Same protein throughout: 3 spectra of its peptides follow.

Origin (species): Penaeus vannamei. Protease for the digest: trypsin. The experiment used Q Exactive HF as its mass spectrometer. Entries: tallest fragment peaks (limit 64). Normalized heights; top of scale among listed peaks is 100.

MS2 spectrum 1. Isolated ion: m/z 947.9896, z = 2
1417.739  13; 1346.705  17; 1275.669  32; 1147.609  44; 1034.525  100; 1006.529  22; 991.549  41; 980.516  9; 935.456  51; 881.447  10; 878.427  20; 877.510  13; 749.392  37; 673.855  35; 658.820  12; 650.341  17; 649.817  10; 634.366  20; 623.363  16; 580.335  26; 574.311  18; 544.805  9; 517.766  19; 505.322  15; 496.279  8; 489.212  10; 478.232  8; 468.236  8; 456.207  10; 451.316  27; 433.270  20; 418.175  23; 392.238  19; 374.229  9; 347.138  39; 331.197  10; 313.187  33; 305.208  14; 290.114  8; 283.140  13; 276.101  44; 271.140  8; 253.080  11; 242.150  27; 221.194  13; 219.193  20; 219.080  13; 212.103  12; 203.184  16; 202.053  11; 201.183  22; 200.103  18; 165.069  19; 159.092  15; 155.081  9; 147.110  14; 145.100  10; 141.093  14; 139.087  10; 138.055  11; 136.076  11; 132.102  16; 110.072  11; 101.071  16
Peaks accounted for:
  132.102 y1
  331.197 y3
  478.232 y4
  392.238 b1
  505.322 b2
  634.366 b3
  749.392 b4
  878.427 b5
  935.456 b6
  1034.525 b7
  1147.609 b8
  1275.669 b9
  1346.705 b10
  1417.739 b11
  313.187 y3-H2O
  1006.529 a7
  271.140 QAA internal
  290.114 AAM(+15.99) internal
  347.138 AM(+15.99)Q internal
  418.175 QAAM(+15.99) internal
  101.071 imm Q
Likeliest peptide: (+304.21)-SLEDEGVLQAAM(+15.99)QAL
Estimated confidence: 0.99

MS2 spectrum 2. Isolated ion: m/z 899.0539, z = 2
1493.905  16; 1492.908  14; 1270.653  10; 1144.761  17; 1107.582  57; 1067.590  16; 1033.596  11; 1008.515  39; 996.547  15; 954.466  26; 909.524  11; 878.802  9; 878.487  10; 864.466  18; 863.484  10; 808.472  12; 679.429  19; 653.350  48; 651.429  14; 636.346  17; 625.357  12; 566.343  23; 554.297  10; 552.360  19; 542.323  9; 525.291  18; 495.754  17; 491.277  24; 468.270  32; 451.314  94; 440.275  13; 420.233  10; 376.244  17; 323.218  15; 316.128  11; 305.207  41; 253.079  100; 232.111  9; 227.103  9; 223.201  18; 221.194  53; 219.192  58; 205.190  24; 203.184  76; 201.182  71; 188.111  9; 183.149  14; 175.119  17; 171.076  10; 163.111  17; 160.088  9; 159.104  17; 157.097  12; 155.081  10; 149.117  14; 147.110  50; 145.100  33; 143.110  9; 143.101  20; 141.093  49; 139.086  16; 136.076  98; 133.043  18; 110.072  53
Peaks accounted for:
  451.314 y1
  552.360 y2
  651.429 y3
  1144.761 y8
  468.270 b1
  525.291 b2
  653.350 b3
  863.484 b5
  1033.596 b7
  440.275 a1
  625.357 a3
  136.076 imm Y
  305.207 intact tag
Likeliest peptide: (+304.21)-YGQPIGLIVTK(+304.21)
Estimated confidence: 0.99

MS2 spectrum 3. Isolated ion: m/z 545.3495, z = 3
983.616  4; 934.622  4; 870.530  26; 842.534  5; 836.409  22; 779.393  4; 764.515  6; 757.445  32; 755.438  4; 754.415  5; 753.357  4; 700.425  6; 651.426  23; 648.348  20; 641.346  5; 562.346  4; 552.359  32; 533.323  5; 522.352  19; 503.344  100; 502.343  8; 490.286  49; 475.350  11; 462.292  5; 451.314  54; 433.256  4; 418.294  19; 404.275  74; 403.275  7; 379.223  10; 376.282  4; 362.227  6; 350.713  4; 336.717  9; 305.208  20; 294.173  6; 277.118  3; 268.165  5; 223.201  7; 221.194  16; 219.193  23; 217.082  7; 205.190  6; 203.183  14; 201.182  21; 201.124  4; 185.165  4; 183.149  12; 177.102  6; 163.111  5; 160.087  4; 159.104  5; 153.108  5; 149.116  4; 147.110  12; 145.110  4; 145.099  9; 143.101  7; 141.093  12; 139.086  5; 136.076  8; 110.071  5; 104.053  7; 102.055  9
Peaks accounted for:
  451.314 y1
  552.359 y2
  651.426 y3
  764.515 y4
  934.622 y6
  362.227 b1
  490.286 b2
  700.425 b4
  757.445 b5
  870.530 b6
  983.616 b7
  462.292 a2
  842.534 a6
  268.165 PIG internal
  305.208 intact tag
Likeliest peptide: (+304.21)-GQPIGLIVTK(+304.21)
Estimated confidence: 0.99

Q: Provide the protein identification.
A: Putative xanthine dehydrogenase-like (C7M84_017828, A0A3R7LTW6).